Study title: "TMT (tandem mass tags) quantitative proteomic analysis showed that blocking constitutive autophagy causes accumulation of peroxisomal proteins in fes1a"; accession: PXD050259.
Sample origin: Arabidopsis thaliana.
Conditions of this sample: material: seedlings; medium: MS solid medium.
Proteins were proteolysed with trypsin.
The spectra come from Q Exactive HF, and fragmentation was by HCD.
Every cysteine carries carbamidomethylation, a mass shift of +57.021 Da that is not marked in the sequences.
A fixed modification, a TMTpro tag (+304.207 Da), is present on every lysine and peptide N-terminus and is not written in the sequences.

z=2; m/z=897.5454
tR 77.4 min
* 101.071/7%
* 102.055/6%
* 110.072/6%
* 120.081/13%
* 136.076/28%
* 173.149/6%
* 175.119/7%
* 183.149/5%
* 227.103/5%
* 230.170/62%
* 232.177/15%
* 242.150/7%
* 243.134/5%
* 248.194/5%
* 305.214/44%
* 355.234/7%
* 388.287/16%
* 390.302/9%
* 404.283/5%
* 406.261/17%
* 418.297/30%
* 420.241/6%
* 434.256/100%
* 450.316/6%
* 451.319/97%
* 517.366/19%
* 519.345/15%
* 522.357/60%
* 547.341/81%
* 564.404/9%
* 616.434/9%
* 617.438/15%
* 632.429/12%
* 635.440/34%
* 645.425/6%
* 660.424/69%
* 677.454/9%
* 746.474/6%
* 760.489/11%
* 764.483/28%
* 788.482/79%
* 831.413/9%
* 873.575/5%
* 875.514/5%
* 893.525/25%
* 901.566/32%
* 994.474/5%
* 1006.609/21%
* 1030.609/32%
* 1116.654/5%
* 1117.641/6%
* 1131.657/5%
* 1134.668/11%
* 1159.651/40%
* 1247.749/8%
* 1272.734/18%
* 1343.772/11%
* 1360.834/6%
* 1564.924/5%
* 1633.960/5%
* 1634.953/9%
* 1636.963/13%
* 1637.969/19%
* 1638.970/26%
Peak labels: {"y1 +K": 451.32, "y2 +A": 522.36, "y3 +L": 635.44, "y4 +E": 764.48, "y5 +E": 893.53, "y6 +L": 1006.61, "y7 +Q": 1134.67, "y8 +L": 1247.75, "y9 +L": 1360.83, "b1 +E": 434.26, "b2 +L": 547.34, "b3 +L": 660.42, "b4 +Q": 788.48, "b5 +L": 901.57, "b6 +E": 1030.61, "b7 +E": 1159.65, "b8 +L": 1272.73, "b9 +A": 1343.77, "y4-H2O": 746.47, "y5-H2O": 875.51, "y7-H2O": 1116.65, "y7-NH3": 1117.64, "a1": 406.26, "a2": 519.35, "a3": 632.43, "a4": 760.49, "a5": 873.58, "a7": 1131.66, "internal-LQ": 242.15, "internal-LE": 243.13, "internal-LLQ": 355.23, "immonium Q": 101.07, "immonium E": 102.06, "cleaved tag": 305.21}
Interpretation: ELLQLEELAK 0.99
Modified residues: only the fixed ones; Calculated monoisotopic mass: 1793.0795 Da; Mass error: -1.8 ppm; Bonds covered: 9 of 9; Precursor neutral mass: 1793.076 Da